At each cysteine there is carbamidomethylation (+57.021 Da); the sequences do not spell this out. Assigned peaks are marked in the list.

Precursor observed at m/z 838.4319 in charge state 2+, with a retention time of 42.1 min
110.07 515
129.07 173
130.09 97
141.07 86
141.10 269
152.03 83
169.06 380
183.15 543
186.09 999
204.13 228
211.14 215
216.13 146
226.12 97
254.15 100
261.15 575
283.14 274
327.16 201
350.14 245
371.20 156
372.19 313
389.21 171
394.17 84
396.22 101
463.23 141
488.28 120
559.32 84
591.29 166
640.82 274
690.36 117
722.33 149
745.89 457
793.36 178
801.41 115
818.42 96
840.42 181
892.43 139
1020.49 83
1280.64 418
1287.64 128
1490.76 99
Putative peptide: not identified
Precursor neutral mass: 1674.849 Da

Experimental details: The biological material was derived from Homo sapiens. Protein cleavage by trypsin. MS2 spectra: HCD, acquired on Q Exactive.